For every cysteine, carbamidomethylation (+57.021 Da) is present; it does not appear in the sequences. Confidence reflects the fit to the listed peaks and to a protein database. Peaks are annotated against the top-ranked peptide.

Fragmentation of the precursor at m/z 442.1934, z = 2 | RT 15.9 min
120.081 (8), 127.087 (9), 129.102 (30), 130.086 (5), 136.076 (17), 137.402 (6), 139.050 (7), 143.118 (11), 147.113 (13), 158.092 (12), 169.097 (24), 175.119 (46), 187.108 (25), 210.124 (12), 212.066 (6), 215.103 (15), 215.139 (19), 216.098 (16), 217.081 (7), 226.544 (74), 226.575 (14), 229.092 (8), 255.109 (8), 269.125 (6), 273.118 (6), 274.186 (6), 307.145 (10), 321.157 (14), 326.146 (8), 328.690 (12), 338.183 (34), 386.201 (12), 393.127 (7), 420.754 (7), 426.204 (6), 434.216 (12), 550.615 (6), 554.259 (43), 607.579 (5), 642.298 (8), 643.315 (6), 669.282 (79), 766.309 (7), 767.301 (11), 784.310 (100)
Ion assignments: 175.119 is y1 +R | 338.183 is y2 +Y | 554.259 is y4 +SE | 669.282 is y5 +D | 784.310 is y6 +D | 215.103 is b2 +VD | 158.092 is y1-NH3 | 321.157 is y2-NH3 | 187.108 is a2 | 217.081 is internal SE | 136.076 is imm. Y
Candidate sequences:
- VDDSEYR 0.99
Modifications: none; Molecular formula: C36H54N10O16; Precursor mass error: +0.4 ppm; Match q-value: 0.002; Protein match: L-lysine 2,3-aminomutase (Ferpe_0541, H9UAY6); Protein's organism: Fervidobacterium pennivorans; Peptide ends: one end was not made by the enzyme; Residues the ladder does not order: S4-E5

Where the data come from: The sample derives from Fervidobacterium pennivorans DSM 9078. Recorded for this sample: strain: DSM 9078; genome: CP003260. The protein sample was treated with trypsin for digestion. Instrument used: Orbitrap Exploris 480.